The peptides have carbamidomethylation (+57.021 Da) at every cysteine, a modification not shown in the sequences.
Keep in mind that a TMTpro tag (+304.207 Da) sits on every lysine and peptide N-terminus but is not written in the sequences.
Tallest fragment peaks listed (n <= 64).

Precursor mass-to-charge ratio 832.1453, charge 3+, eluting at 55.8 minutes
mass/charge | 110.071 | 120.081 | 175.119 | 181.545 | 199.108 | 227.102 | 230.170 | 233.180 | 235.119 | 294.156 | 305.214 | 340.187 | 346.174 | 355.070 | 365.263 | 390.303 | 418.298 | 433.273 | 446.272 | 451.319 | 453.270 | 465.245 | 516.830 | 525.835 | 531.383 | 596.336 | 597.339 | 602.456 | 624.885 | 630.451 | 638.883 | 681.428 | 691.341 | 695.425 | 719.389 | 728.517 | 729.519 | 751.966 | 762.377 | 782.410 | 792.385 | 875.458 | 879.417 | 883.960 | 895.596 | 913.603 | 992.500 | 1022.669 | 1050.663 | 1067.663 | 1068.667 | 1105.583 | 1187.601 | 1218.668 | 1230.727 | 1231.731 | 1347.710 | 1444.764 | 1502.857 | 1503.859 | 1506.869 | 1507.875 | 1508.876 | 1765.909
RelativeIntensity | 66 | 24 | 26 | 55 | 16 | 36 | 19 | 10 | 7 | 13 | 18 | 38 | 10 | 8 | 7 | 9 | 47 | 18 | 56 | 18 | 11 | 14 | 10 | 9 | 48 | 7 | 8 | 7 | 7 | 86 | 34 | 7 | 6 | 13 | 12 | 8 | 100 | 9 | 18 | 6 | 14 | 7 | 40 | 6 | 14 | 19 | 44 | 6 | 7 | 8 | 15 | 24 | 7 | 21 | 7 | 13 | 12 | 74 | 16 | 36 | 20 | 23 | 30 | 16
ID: ILVVPSHPELLLSSSGDGTLR, confident, 99%
Calculated mass: 2493.4127 Da
Error: +0.5 ppm
Protein: tRNA (guanine-N(7)-)-methyltransferase non-catalytic subunit WDR4 (Wdr4, Q9EP82)
Position in protein: 196-216
Neutral mass: 2493.414 Da
Stretches of unproven order: P5-S6, S14-D17, G18-L20
Peak labels: y1 175.12 | y4 446.27 | y8 792.39 | y9 879.42 | y10 992.50 | y11 1105.58 | y12 1218.67 | y13 1347.71 | y14 1444.76 | y17 1765.91 | b1 418.30 | b2 531.38 | b3 630.45 | b4 729.52 | b6 913.60 | b7 1050.66 | b7(2+) 525.84 | b9(2+) 638.88 | b10(2+) 695.43 | b11(2+) 751.97 | y15-H2O(2+) 782.41 | b6-H2O 895.60 | b7-H2O(2+) 516.83 | a1 390.30 | a3 602.46 | a7 1022.67 | PE-CO internal 199.11 | PE internal 227.10 | HP internal 235.12 | PEL internal 340.19 | PELL internal 453.27 | Imm-H 110.07 | tag ion 305.21

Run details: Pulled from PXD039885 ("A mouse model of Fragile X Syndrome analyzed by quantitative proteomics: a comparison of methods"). The analysed material came from Mus musculus. The sample: material: cerebellum; tmt mix: wild type and Fmr1 knockout. Proteins were subjected to digestion with trypsin. Spectra from Orbitrap Eclipse, fragmentation method HCD.